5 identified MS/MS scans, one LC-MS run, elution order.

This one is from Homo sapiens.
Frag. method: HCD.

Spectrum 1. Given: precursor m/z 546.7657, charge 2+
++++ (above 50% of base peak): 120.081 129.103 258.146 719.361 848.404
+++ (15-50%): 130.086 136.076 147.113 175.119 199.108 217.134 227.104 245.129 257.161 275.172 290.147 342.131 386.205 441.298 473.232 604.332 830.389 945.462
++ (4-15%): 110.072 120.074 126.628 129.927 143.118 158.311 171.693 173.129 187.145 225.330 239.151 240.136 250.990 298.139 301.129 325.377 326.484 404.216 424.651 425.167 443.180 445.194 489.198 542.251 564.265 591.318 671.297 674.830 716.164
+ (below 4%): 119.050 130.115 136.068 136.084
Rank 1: FPEDTVEQK
P(correct): 0.99
Modified residues: none; Calculated monoisotopic mass: 1091.5135 Da; Error: +3.1 ppm
Assigned peaks:
120.081	imm(F)
129.103	y1-H2O
130.086	y1-NH3
147.113	y1
199.108	internal PE-CO
217.134	a2
227.104	internal PE
245.129	b2
257.161	y2-H2O
258.146	y2-NH3
275.172	y2
342.131	internal PED
386.205	y3-H2O
404.216	y3
443.180	internal PEDT
445.194	internal EDTV
473.232	y8 2+
489.198	b4
542.251	internal PEDTV
604.332	y5
719.361	y6
830.389	y7-H2O
848.404	y7
945.462	y8

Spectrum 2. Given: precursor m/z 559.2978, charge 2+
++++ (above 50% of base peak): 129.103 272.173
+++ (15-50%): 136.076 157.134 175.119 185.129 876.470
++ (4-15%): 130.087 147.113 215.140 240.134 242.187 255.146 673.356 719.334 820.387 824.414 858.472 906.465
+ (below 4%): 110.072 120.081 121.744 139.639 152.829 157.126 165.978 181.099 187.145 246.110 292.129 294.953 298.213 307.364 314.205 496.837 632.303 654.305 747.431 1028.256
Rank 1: ALLTSGTSDPR
P(correct): 0.90
Modified residues: none; Calculated monoisotopic mass: 1116.5775 Da; Error: +3.2 ppm
Assigned peaks:
157.134	a2
175.119	y1
185.129	b2
187.145	internal LT-CO
215.140	internal LT
246.110	internal TSG
255.146	y2-NH3
272.173	y2
298.213	b3
632.303	y6
719.334	y7
820.387	y8

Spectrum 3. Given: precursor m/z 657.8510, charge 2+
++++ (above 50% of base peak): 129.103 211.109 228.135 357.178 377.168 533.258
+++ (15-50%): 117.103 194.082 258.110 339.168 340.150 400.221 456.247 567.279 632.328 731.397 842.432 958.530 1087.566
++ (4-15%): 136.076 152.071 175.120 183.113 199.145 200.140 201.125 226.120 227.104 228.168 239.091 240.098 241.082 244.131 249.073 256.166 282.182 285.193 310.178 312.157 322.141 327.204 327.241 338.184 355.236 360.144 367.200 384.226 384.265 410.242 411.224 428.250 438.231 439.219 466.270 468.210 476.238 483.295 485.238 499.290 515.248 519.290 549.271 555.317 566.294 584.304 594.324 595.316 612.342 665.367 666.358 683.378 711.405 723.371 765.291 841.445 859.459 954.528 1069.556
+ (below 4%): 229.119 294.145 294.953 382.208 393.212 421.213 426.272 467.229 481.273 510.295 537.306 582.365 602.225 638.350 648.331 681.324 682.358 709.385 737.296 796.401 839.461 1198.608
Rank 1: VQEVQVVGVKDD
P(correct): 0.99
Modified residues: none; Calculated monoisotopic mass: 1313.6827 Da; Error: +3.6 ppm
Assigned peaks:
199.145	internal VV
200.140	a2
201.125	internal EV-CO
211.109	b2-NH3
228.135	b2
229.119	internal EV
240.098	internal QE-H2O
244.131	internal KD
249.073	y2
256.166	internal VVG
258.110	internal QE
285.193	internal GVK
327.204	internal VQV
339.168	b3-H2O
340.150	b3-NH3
355.236	internal VVGV
357.178	b3
360.144	y3-NH3
377.168	y3
384.226	internal QVVG
384.265	internal VGVK
400.221	internal GVKD
426.272	internal VQVV
428.250	a4
439.219	b4-NH3
456.247	b4
476.238	y4
485.238	internal QEVQ
515.248	y5-H2O
533.258	y5
566.294	b5-H2O
567.279	b5-NH3
584.304	b5
632.328	y6
665.367	b6-H2O
683.378	b6
731.397	y7
839.461	b8
841.445	y8-H2O
842.432	y8-NH3
859.459	y8
958.530	y9
1069.556	y10-H2O
1087.566	y10
1198.608	y11-NH3

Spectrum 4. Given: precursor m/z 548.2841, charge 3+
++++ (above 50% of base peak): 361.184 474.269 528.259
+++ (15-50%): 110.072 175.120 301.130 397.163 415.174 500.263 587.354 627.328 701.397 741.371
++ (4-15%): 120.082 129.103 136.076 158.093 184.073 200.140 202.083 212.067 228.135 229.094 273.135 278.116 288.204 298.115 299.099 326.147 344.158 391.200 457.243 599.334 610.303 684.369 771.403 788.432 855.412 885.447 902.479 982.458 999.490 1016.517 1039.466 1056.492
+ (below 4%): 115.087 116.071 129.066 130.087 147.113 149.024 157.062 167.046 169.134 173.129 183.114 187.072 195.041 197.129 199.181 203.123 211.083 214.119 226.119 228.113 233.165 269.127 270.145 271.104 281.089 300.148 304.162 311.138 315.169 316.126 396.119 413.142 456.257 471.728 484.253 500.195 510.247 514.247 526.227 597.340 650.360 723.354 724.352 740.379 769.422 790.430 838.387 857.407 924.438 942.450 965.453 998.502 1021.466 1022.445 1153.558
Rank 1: HYNIVNNSNILGER
P(correct): 0.99
Modified residues: none; Calculated monoisotopic mass: 1641.8223 Da; Error: +5.0 ppm
Assigned peaks:
110.072	imm(H)
136.076	imm(Y)
158.093	y1-NH3
175.120	y1
184.073	internal NS-H2O
187.072	internal GE
200.140	internal NI-CO
202.083	internal NS
214.119	internal VN
228.135	internal NI
229.094	internal NN
273.135	a2
278.116	internal YN
298.115	internal NNS-H2O
301.130	b2
304.162	y2
315.169	internal SNI
316.126	internal NNS
344.158	y3-NH3
361.184	y3
391.200	internal YNI
397.163	b3-H2O
415.174	b3
456.257	y4-H2O
457.243	y4-NH3
471.728	b8 2+
474.269	y4
500.263	a4
510.247	b4-H2O
528.259	b4
587.354	y5
599.334	a5
610.303	b5-NH3
627.328	b5
684.369	y6-NH3
701.397	y6
723.354	b6-H2O
741.371	b6
771.403	y7-NH3
788.432	y7
838.387	b7-NH3
855.412	b7
885.447	y8-NH3
902.479	y8
924.438	b8-H2O
942.450	b8
998.502	y9-H2O
999.490	y9-NH3
1016.517	y9
1039.466	b9-NH3
1056.492	b9

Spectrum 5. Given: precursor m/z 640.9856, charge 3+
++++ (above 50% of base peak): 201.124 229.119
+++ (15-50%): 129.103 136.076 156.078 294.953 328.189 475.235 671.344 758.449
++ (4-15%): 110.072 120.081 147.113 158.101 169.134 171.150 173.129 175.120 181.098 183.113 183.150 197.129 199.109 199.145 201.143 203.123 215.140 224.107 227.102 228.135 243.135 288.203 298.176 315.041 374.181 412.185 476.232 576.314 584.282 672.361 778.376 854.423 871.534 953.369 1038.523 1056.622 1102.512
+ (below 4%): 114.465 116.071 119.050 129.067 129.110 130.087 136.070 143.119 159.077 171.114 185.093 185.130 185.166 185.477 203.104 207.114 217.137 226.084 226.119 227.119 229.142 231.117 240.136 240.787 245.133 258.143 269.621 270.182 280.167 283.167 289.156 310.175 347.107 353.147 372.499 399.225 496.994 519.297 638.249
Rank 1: DLVVAYGTTENSPVTFAH
P(correct): 0.90
Modified residues: none; Calculated monoisotopic mass: 1919.9265 Da; Error: +4.4 ppm
Assigned peaks:
110.072	imm(H)
120.081	imm(F)
136.076	imm(Y)
143.119	internal VA-CO
156.078	y1
159.077	internal GT
169.134	internal PV-CO
171.114	internal VA
171.150	internal VV-CO
185.093	internal SP
197.129	internal PV
199.145	internal VV
201.124	a2
203.104	internal TT
229.119	b2
270.182	internal VVA
280.167	internal PVT-H2O
298.176	internal PVT
310.175	b3-H2O
328.189	b3
374.181	y3
475.235	y4
671.344	y6
854.423	y8-H2O
1102.512	y10